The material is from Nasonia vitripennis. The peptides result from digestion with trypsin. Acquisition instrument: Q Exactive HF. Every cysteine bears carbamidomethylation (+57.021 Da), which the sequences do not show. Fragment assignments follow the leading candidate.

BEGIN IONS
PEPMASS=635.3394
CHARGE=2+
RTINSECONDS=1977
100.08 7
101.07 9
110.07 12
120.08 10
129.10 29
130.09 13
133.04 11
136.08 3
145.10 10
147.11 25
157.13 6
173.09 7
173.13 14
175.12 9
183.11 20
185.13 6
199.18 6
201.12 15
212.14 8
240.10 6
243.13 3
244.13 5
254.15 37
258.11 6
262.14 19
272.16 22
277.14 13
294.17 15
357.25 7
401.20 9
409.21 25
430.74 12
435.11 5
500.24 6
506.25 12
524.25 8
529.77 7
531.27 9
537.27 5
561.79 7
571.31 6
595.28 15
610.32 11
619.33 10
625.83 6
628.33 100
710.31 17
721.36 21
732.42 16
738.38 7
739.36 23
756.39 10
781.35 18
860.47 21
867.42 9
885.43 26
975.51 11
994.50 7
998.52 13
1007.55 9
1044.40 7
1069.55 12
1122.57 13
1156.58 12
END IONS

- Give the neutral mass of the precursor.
  By the relation M = (m/z − 1.00728) × 2, M is 1268.664 Da.

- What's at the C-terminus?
  Lysine (K).

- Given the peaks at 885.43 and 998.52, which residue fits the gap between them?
  The interval measures 113.09 and matches leucine or isoleucine (L/I), residue mass 113.08.

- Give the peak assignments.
  147.11 y(1) +K | 531.27 y(5) | 628.33 y(6) +P | 756.39 y(7) +Q | 885.43 y(8) +E | 998.52 y(9) +L | 1069.55 y(10) +A | 1156.58 y(11) +S | 201.12 b(2) +IS | 272.16 b(3) +A | 129.10 y(1)-H2O | 130.09 y(1)-NH3 | 610.32 y(6)-H2O | 738.38 y(7)-H2O | 739.36 y(7)-NH3 | 867.42 y(8)-H2O | 183.11 b(2)-H2O | 254.15 b(3)-H2O | 173.13 a(2) | 157.13 internal AL-CO | 185.13 internal AL | 240.10 internal EQ-H2O | 243.13 internal LE | 258.11 internal EQ | 401.20 internal SALE | 101.07 imm(Q)

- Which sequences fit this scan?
  ISALEQPPEGTK (0.99)
Looks chimeric with: ATCGYHSSCVADADSFR [z=3] - 173.09 b(2) | 175.12 y(1) | 524.25 y(4) | 595.28 y(5) | 710.31 y(6) | 781.35 y(7)